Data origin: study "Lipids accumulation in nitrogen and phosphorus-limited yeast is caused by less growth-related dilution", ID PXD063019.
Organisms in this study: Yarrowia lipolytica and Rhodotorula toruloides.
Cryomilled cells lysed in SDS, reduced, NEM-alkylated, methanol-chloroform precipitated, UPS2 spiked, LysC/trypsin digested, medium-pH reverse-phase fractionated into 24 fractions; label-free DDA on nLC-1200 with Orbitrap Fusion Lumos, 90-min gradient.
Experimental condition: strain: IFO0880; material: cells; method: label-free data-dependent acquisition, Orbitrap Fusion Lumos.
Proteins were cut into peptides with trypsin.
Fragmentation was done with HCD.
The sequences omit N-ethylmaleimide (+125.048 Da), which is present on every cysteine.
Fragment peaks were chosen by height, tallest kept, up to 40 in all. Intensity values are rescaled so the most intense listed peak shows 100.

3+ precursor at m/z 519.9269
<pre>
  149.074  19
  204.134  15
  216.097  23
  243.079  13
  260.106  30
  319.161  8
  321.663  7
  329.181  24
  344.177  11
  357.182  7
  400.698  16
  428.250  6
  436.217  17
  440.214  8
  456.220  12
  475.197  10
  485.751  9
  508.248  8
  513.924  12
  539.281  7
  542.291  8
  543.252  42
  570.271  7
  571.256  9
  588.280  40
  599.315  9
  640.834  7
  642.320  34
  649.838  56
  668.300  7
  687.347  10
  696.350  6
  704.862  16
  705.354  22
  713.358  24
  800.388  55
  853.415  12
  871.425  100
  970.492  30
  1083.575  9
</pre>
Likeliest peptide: MQTNLVASAVSHDGK (firm, 99%)
Modifications: none; Monoisotopic mass: 1556.7617 Da; Matched intensity: 91%; Bond coverage: 12 of 14; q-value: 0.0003
Labelled peaks:
m/z 204.134: y2
m/z 216.097: internal TN
m/z 243.079: b2-NH3
m/z 260.106: b2
m/z 319.161: y3
m/z 321.663: y6++
m/z 329.181: internal TNL
m/z 357.182: y7++
m/z 400.698: y8++
m/z 428.250: internal TNLV
m/z 436.217: y9++
m/z 456.220: y4
m/z 475.197: b4
m/z 485.751: y10++
m/z 513.924: prec-H2O+++
m/z 542.291: y11++
m/z 543.252: y5
m/z 570.271: b5-H2O
m/z 571.256: b5-NH3
m/z 588.280: b5
m/z 599.315: y12++
m/z 640.834: y13-H2O++
m/z 642.320: y6
m/z 649.838: y13++
m/z 687.347: b6
m/z 704.862: y14-H2O++
m/z 705.354: y14-NH3++
m/z 713.358: y7
m/z 800.388: y8
m/z 853.415: y9-H2O
m/z 871.425: y9
m/z 970.492: y10
m/z 1083.575: y11